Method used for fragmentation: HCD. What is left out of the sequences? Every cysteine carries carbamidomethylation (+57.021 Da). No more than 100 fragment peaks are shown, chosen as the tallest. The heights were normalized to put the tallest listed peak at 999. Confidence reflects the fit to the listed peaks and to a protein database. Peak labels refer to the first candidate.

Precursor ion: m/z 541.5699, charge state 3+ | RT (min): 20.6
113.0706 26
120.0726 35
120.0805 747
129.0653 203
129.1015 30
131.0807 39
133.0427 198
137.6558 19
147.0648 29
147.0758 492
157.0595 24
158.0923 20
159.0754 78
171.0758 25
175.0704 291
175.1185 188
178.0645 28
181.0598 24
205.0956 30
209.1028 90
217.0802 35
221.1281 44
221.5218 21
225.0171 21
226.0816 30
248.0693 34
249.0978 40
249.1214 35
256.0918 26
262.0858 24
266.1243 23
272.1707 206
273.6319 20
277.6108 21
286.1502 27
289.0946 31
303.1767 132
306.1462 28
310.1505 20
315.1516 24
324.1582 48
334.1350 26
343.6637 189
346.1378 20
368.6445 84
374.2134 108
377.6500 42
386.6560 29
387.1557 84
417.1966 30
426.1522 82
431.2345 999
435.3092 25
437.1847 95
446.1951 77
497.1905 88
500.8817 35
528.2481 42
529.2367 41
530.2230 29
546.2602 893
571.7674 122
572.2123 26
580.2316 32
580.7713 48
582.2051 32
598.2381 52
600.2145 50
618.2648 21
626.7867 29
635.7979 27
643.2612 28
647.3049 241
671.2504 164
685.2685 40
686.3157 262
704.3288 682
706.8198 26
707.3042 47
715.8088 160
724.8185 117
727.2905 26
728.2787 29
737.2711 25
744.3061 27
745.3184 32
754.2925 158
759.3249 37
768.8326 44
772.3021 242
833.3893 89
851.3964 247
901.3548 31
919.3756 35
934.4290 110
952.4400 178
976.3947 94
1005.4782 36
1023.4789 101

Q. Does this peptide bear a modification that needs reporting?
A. Yes, list deamidation on N11.

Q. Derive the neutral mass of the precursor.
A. It comes to 1621.688 Da, via (m/z − 1.00728) × 3.

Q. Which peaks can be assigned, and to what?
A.
175.1185 y1 +R
303.1767 y2 +Q
374.2134 y3 +A
431.2345 y4 +G
546.2602 y5 +N[Deamidated]
273.6319 y5++
647.3049 y6 +T
324.1582 y6++
704.3288 y7 +G
851.3964 y8 +F
952.4400 y9 +T
1023.4789 y10 +A
580.7713 y11++ +H
724.8185 y13++ +CQ
175.0704 b2 +SS
600.2145 b5 +CQH
671.2504 b6 +A
772.3021 b7 +T
386.6560 b7++
919.3756 b8 +F
976.3947 b9 +G
158.0923 y1-NH3
286.1502 y2-NH3
529.2367 y5-NH3
315.1516 y6-H2O++
686.3157 y7-H2O
343.6637 y7-H2O++
833.3893 y8-H2O
417.1966 y8-H2O++
934.4290 y9-H2O
1005.4782 y10-H2O
571.7674 y11-H2O++
635.7979 y12-H2O++
715.8088 y13-H2O++
759.3249 y14-H2O++
157.0595 b2-H2O
582.2051 b5-H2O
754.2925 b7-H2O
377.6500 b7-H2O++
901.3548 b8-H2O
530.2230 b10-H2O++
147.0758 a2
643.2612 a6
744.3061 a7
129.0653 int GA
131.0807 int GT-CO
159.0754 int GT
205.0956 int FG
209.1028 int HA
217.0802 int TN[Deamidated]
221.1281 int TF-CO
248.0693 int SC
249.1214 int TF
266.1243 int QH
289.0946 int CQ
306.1462 int TFG
310.1505 int HAT
426.1522 int CQH
497.1905 int CQHA
120.0805 Imm-F
133.0427 Imm-C(cam)

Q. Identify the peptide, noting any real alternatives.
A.
1. SSCQHATFGTN[Deamidated]GAQR	very strong, 99%

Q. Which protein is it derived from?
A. Histidine-rich glycoprotein (HRG, P04196), residues 325 to 339.

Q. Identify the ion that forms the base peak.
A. The peak at m/z 431.2345 comes from y4, that is, the last 4 residues (GAQR), charge 1+.

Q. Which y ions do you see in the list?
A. y1, y2, y3, y4, y5, y6, y7, y8, y9, y10, y11 and y13.